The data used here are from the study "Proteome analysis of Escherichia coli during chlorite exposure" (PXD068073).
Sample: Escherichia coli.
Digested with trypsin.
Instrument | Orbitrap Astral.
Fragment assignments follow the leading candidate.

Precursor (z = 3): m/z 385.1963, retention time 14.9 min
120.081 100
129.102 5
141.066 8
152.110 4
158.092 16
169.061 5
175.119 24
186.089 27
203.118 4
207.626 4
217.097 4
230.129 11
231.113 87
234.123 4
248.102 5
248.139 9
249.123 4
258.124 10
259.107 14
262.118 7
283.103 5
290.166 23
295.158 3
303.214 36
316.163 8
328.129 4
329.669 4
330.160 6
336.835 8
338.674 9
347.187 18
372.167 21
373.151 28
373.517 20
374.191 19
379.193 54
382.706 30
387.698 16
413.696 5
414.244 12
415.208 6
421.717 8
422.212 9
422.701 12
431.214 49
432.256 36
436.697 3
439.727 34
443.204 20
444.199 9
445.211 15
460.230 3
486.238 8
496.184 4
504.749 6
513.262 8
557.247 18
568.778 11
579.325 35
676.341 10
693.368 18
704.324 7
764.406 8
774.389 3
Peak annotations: y1 +R 175.119; y2 +K 303.214; y2++ 152.110; y3 +E 432.256; y4 +F 579.325; y4++ 290.166; y5 +N 693.368; y5++ 347.187; y6 +A 764.406; y6++ 382.706; y7++ +N 439.727; y8++ +F 513.262; y1-NH3 158.092; y3-H2O 414.244; y3-H2O++ 207.626; y5-NH3 676.341; y5-NH3++ 338.674; y6-NH3++ 374.191; y7-NH3++ 431.214; y8-NH3++ 504.749; b2-H2O 258.124; b2-NH3 259.107; b3-H2O 372.167; b3-NH3 373.151; b4-H2O 443.204; b5-H2O 557.247; a2 248.139; p-H2O+++ 379.193; internal NA 186.089; internal FN-CO 234.123; internal FN 262.118; imm. F 120.081
Sequences that fit:
* QFNANFEKR: 99%
Modifications: none | Chemical formula: C51H76N16O15 | Monoisotopic mass: 1152.5676 Da | Mass error: -0.5 ppm | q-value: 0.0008 | Protein match: Periplasmic chaperone Spy (spy, Q8XDZ4) | Protein positions: 137-145 | Protein's organism: Escherichia coli | Observed mass: 1152.567 Da | Order not fixed by the main ion series: none